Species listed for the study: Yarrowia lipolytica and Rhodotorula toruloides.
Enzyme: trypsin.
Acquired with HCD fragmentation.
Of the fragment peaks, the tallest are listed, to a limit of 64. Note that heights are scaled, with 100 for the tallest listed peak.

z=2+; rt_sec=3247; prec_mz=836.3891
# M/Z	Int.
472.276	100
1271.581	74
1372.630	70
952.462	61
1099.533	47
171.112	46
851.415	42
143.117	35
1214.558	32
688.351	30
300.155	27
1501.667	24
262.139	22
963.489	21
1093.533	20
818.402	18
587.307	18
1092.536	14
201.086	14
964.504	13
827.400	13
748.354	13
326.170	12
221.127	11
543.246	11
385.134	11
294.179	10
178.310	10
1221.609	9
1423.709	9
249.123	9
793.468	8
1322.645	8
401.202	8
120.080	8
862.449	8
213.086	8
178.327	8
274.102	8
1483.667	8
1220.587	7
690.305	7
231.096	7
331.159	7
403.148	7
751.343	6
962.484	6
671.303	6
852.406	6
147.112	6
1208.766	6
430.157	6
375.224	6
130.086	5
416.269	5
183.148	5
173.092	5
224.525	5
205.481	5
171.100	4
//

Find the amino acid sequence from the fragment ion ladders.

The precursor is at m/z 836.3891, its charge is 2+, and its neutral mass is 1670.764 Da.

y series, reading in from the C-terminus, initial value water plus a proton (19.018):
y1 147.112: +128.094 = K
y2 262.139: +115.027 = D
y3 375.224: +113.085 = L/I
y4 472.276: +97.052 = P
y5 587.307: +115.031 = D
y6 688.351: +101.044 = T
y7 851.415: +163.064 = Y
y8 952.462: +101.047 = T
y9 1099.533: +147.071 = F
y10 1214.558: +115.025 = perhaps D
y11 1271.581: +57.023 = G
y12 1372.630: +101.049 = T
y13 1501.667: +129.037 = E
Intact peptide (MH+) less the final y ion: 170.10 = a gap, perhaps A + V, or G + L/I

b ladder (N-terminus first), start = proton (1.007):
b2 171.112: +170.105 = a gap, perhaps A + V, or G + L/I
b3 300.155: +129.043 = E
b4 401.202: +101.047 = T

These steps get as far as (170.105 Da)ETG(115.025 Da)FTYTDPLDK, leaving the gaps open. Mass does not tell L from I, so L stands for either.

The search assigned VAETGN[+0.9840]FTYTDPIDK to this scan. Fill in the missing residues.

VA weighs 170.106, for the gap of 170.105.
N[+0.9840] weighs 115.027, for the gap of 115.025.
Its calculated mass is 1670.768 Da, and the precursor gives 1670.764.

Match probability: 99%
Labelled peaks: 147.112 = y1 +K, 262.139 = y2 +D, 375.224 = y3 +I, 472.276 = y4 +P, 587.307 = y5 +D, 688.351 = y6 +T, 851.415 = y7 +Y, 952.462 = y8 +T, 1099.533 = y9 +F, 1214.558 = y10 +N[+0.9840], 1271.581 = y11 +G, 1372.630 = y12 +T, 1501.667 = y13 +E, 751.343 = y13++, 171.112 = b2 +VA, 300.155 = b3 +E, 401.202 = b4 +T, 130.086 = y1-NH3, 1483.667 = y13-H2O, 143.117 = a2, 173.092 = internal AE-CO, 201.086 = internal AE, 213.086 = internal DP, 221.127 = internal FT-CO, 231.096 = internal ET, 249.123 = internal FT, 274.102 = internal TGN[+0.9840], 326.170 = internal DPI, 403.148 = internal ETGN[+0.9840], 120.080 = immonium F